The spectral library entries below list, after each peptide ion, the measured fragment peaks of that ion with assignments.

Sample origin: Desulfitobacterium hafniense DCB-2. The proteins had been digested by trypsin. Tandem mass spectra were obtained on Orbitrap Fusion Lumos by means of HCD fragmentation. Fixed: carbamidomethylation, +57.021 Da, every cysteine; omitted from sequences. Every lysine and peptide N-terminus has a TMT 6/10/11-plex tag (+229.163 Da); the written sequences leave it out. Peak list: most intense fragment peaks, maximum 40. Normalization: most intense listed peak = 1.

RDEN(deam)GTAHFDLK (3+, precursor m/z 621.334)
* 110.0716 -> 1.00 [immonium H]
* 120.0811 -> 0.07 [immonium F]
* 136.0760 -> 0.23
* 178.2498 -> 0.11
* 178.2563 -> 0.07
* 209.1038 -> 0.07 [int(AH)]
* 230.1708 -> 0.47 [cleaved tag]
* 257.1404 -> 0.10 [int(HF-CO)]
* 285.1354 -> 0.10 [int(HF)]
* 373.1890 -> 0.18 [b4^2]
* 376.2770 -> 0.40 [y1]
* 438.2256 -> 0.09
* 444.7623 -> 0.12 [y5^2]
* 452.2240 -> 0.06 [b6^2]
* 473.7447 -> 0.10
* 487.7422 -> 0.14 [b7^2]
* 489.3616 -> 0.59 [y2]
* 501.2997 -> 0.07 [b2]
* 542.2742 -> 0.25
* 556.2719 -> 0.18 [b8^2]
* 604.3884 -> 0.55 [y3]
* 612.8642 -> 0.31
* 687.3197 -> 0.16 [b10^2]
* 687.8208 -> 0.20 [b10^2 iso1]
* 728.3433 -> 0.07 [b4-NH3]
* 745.3694 -> 0.36 [b4]
* 751.4572 -> 0.66 [y4]
* 812.4377 -> 0.12
* 815.4120 -> 0.09
* 852.9353 -> 0.08
* 875.4437 -> 0.08 [a6]
* 885.4290 -> 0.09 [b6-H2O]
* 886.4162 -> 0.09 [b6-NH3]
* 888.5162 -> 0.07 [y5]
* 902.4548 -> 0.09
* 903.4418 -> 0.10 [b6]
* 930.4502 -> 0.08
* 946.4805 -> 0.44 [a7]
* 957.4519 -> 0.14 [b7-NH3]
* 974.4755 -> 0.40 [b7]
Posterior probability: 98%

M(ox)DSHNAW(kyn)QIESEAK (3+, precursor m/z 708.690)
* 110.0716 -> 0.30 [immonium H]
* 146.0605 -> 0.22
* 174.0555 -> 0.31
* 178.2541 -> 0.29
* 230.1708 -> 0.52 [cleaved tag]
* 284.1040 -> 0.13
* 312.6698 -> 0.24
* 326.6673 -> 0.18
* 344.6693 -> 0.42
* 358.6667 -> 0.36 [b4^2]
* 376.2773 -> 0.46 [y1]
* 383.6893 -> 0.61
* 401.6906 -> 0.13
* 415.6883 -> 0.79 [b5^2]
* 419.2081 -> 0.52
* 427.7215 -> 0.30
* 428.2360 -> 0.38 [b2-CH4SO]
* 447.3148 -> 0.65 [y2]
* 451.2075 -> 0.53 [b6^2]
* 459.7206 -> 0.42
* 492.2346 -> 0.23 [b2]
* 514.2455 -> 0.35
* 515.2684 -> 0.22 [b3-CH4SO]
* 546.2449 -> 0.41 [b7^2]
* 576.3577 -> 0.24 [y3]
* 579.2666 -> 0.27 [b3]
* 610.2745 -> 0.12 [b8^2]
* 652.3277 -> 0.31 [b4-CH4SO]
* 663.3900 -> 0.77 [y4]
* 716.3259 -> 0.22 [b4]
* 766.3700 -> 0.19 [b5-CH4SO]
* 774.4218 -> 0.26 [y5-H2O]
* 792.4332 -> 1.00 [y5]
* 830.3691 -> 0.14 [b5]
* 837.4080 -> 0.23 [b6-CH4SO]
* 854.4343 -> 0.31
* 905.5172 -> 0.67 [y6]
* 918.4332 -> 0.17
* 1016.5527 -> 0.15 [y7-NH3]
* 1033.5758 -> 0.21 [y7]
Posterior probability: 90%

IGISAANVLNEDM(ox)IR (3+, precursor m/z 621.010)
* 175.1200 -> 0.22 [y1]
* 186.0885 -> 0.13 [int(AN)]
* 186.1249 -> 0.10
* 230.1716 -> 0.15 [cleaved tag]
* 240.1358 -> 0.06
* 244.0944 -> 0.05 [int(NE)]
* 271.1782 -> 0.05 [y2-NH3]
* 288.2049 -> 0.08 [y2]
* 291.6963 -> 0.09
* 315.2616 -> 0.08 [a1]
* 327.2151 -> 0.14
* 343.2568 -> 0.14 [b1]
* 371.2427 -> 0.29 [y3-CH4SO]
* 400.2787 -> 0.26 [b2]
* 435.2414 -> 0.08 [y3]
* 478.2958 -> 0.06
* 485.3685 -> 0.12 [a3]
* 486.2704 -> 0.16 [y4-CH4SO]
* 513.3636 -> 0.34 [b3]
* 550.2693 -> 0.09 [y4]
* 582.3854 -> 0.39 [b4-H2O]
* 600.3962 -> 0.57 [b4]
* 615.3138 -> 0.14 [y5-CH4SO]
* 643.4387 -> 0.15 [a5]
* 653.4230 -> 0.14 [b5-H2O]
* 671.4336 -> 0.85 [b5]
* 679.3126 -> 0.09 [y5]
* 712.3315 -> 0.13
* 714.4763 -> 0.08 [a6]
* 729.3574 -> 0.69 [y6-CH4SO]
* 740.3260 -> 0.06
* 742.4712 -> 0.67 [b6]
* 793.3562 -> 0.28 [y6]
* 825.4169 -> 0.06
* 828.5199 -> 0.14 [a7]
* 842.4423 -> 0.56 [y7-CH4SO]
* 856.5147 -> 1.00 [b7]
* 906.4410 -> 0.17 [y7]
* 941.5112 -> 0.07 [y8-CH4SO]
* 955.5842 -> 0.11 [b8]
Posterior probability: 99%

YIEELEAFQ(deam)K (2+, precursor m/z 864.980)
* 110.0717 -> 0.05
* 120.0812 -> 0.13 [immonium F]
* 136.0760 -> 0.11 [immonium Y]
* 136.2335 -> 0.05
* 136.3378 -> 0.05
* 145.5636 -> 0.06
* 155.7770 -> 0.05
* 167.0225 -> 0.05
* 173.1503 -> 0.09
* 178.2502 -> 0.13
* 188.1603 -> 0.09
* 211.1449 -> 0.06
* 227.3947 -> 0.06
* 230.1709 -> 1.00 [cleaved tag]
* 247.6390 -> 0.07
* 277.3705 -> 0.06
* 365.2400 -> 0.13 [a1]
* 376.2774 -> 0.38 [y1]
* 393.2352 -> 0.30 [b1]
* 473.3295 -> 0.07
* 475.3109 -> 0.06
* 478.3251 -> 0.08 [a2]
* 491.4245 -> 0.07
* 506.3193 -> 0.13 [b2]
* 616.3547 -> 0.06
* 635.3636 -> 0.16 [b3]
* 644.9435 -> 0.06
* 650.1789 -> 0.07
* 652.3868 -> 0.07 [y3]
* 723.4235 -> 0.09 [y4]
* 764.4043 -> 0.29 [b4]
* 786.4589 -> 0.06
* 849.4988 -> 0.06 [a5]
* 877.4877 -> 0.13 [b5]
* 914.0385 -> 0.07
* 965.5472 -> 0.09 [y6]
* 984.4664 -> 0.07
* 1006.5325 -> 0.25 [b6]
* 1077.5693 -> 0.07 [b7]
* 1289.5101 -> 0.07
Posterior probability: 98%